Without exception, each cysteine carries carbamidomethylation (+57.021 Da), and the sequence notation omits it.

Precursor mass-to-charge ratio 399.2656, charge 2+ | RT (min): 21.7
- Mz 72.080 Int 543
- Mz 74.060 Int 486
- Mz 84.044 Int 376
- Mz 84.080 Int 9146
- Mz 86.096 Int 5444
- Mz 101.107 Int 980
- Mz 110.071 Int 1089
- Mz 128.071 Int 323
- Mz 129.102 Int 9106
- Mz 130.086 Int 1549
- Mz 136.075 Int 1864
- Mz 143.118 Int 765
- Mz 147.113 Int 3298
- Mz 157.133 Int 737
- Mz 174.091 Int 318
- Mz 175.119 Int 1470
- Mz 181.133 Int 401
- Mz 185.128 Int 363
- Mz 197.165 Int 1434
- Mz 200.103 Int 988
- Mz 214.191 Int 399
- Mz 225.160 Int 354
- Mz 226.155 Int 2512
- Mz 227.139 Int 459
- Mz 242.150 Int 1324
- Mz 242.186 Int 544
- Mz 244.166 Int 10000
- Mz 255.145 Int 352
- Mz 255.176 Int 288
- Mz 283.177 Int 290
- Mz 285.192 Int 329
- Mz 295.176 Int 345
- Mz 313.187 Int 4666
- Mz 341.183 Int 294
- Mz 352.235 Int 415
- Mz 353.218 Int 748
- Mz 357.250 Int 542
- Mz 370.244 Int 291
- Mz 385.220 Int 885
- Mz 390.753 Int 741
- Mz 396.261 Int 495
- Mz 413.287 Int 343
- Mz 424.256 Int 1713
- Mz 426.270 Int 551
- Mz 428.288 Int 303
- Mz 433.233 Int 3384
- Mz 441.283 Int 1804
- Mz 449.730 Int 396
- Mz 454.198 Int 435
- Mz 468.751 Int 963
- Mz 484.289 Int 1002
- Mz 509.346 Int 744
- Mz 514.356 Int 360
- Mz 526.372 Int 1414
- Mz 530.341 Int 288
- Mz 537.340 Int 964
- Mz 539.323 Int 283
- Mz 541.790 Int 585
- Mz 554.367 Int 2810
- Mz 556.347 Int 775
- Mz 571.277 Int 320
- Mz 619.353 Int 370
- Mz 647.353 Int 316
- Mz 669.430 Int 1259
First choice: KLQAIPK (firm, 99%)
Precursor mass error: -0.5 ppm; Explained intensity: 76%; Backbone bonds with an ion: 6 of 6; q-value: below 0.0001; Taxon: Prevotella intermedia; Order not fixed by the main ion series: none
Annotated peaks: 84.044 -> imm(Q-NH3), 84.080 -> imm(K-NH3), 86.096 -> imm(L/I), 101.107 -> a1, 129.102 -> y1-H2O, 130.086 -> y1-NH3, 147.113 -> y1, 157.133 -> internal-AI-CO, 185.128 -> internal-AI, 200.103 -> internal-QA, 214.191 -> a2, 225.160 -> b2-NH3, 226.155 -> y2-H2O, 227.139 -> y2-NH3, 242.150 -> internal-LQ, 242.186 -> b2, 244.166 -> y2, 313.187 -> internal-LQA, 352.235 -> b3-H2O, 353.218 -> b3-NH3, 357.250 -> y3, 370.244 -> b3, 390.753 -> p-NH3^2+, 413.287 -> a4, 424.256 -> b4-NH3, 426.270 -> internal-LQAI, 428.288 -> y4, 441.283 -> b4, 526.372 -> a5, 537.340 -> b5-NH3, 539.323 -> y5-NH3, 554.367 -> b5, 556.347 -> y5, 669.430 -> y6

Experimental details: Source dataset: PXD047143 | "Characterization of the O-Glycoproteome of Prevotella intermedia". The sample originates from Prevotella intermedia ATCC 25611 = DSM 20706. The sample: strain: ATCC 25611. The peptides result from digestion with trypsin. Instrument of acquisition: Orbitrap Fusion Lumos.